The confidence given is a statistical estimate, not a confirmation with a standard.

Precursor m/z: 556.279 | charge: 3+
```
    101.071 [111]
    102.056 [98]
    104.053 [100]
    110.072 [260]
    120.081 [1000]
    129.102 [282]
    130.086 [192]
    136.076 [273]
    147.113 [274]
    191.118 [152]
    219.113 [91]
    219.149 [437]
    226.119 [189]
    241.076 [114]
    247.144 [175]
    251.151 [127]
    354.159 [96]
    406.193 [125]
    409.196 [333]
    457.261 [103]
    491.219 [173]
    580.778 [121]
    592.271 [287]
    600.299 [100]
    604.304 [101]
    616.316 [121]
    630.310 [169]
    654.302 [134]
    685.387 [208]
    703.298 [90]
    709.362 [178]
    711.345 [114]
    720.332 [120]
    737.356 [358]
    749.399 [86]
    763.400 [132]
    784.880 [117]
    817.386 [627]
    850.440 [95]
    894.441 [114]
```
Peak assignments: y1+ +K 147.113, y4+ +GSD 406.193, y5+ +W 592.271, y6+ +Q 720.332, y7+ +P 817.386, y7++ 409.196, y11++ 654.302, b2+ +FV 247.144, b5+ +IHC 600.299, b6+ +H 737.356, b7+ +I 850.440, y1-H2O+ 129.102, y1-NH3+ 130.086, a2+ 219.149, a6+ 709.362, internal-PQ 226.119, internal-HC 241.076, internal-IH 251.151, internal-IHC 354.159, internal-IHCH 491.219, immonium Q 101.071, immonium H 110.072, immonium F 120.081
Hits:
  FVIHCHIPQWGSDK (99%)
Modifications: none; Formula: C77H111N21O19S; Matched intensity: 73%; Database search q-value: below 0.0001; Protein's organism: Mus musculus

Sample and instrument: The sample was taken from Mus musculus. Recorded for this sample: strain: C57BL/10J; extract: SDS lysate, MED FASP LysC and trypsin digest. Digested with trypsin. MS instrument: Q Exactive HF | fragmentation: HCD.